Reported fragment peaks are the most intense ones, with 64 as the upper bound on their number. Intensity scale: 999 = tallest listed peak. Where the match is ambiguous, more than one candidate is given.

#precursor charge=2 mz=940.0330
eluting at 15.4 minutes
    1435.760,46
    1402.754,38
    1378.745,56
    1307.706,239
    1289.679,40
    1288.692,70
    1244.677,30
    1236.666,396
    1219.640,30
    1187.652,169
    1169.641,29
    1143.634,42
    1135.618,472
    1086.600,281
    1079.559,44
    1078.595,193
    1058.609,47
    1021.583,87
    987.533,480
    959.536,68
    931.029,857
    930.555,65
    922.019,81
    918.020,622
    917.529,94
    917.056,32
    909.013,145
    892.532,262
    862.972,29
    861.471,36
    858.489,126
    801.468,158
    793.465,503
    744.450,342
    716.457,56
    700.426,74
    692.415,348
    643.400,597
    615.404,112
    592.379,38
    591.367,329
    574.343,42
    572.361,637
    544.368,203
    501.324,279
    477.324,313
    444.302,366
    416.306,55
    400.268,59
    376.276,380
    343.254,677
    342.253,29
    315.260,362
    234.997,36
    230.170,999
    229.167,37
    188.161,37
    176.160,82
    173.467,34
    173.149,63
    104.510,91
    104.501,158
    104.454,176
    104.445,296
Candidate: (tmt)-LTGAATGGEVTTNTK(tmt), firm
Chemical formula: C74[13C]8H141N19[15N]2O28; Precursor mass error: +2.7 ppm; Matched intensity: 81%; Bond coverage: 14 of 14; Protein: Uncharacterized protein (CHLRE_09g406600v5, A8J7S1); Residues: 294-308; Taxon: Chlamydomonas reinhardtii
Labelled peaks:
  230.170 whole tag
  315.260 a1
  343.254 b1
  376.276 y1
  416.306 a2
  444.302 b2
  477.324 y2
  501.324 b3
  544.368 a4
  572.361 b4
  574.343 y3-NH3
  591.367 y3
  615.404 a5
  643.400 b5
  692.415 y4
  744.450 b6
  793.465 y5
  801.468 b7
  858.489 b8
  892.532 y6
  931.029 p-H2O 2+
  959.536 a9
  987.533 b9
  1021.583 y7
  1058.609 a10
  1078.595 y8
  1086.600 b10
  1135.618 y9
  1169.641 b11-H2O
  1187.652 b11
  1219.640 y10-NH3
  1236.666 y10
  1288.692 b12
  1307.706 y11
  1378.745 y12
  1435.760 y13

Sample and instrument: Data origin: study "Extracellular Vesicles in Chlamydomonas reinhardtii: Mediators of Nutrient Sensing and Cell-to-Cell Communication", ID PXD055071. The sample was sourced from Chlamydomonas reinhardtii. Experimental condition: material: extracellular vesicles from culture medium. The peptides come from proteins digested with trypsin. Instrument and fragmentation method: Orbitrap Fusion, HCD.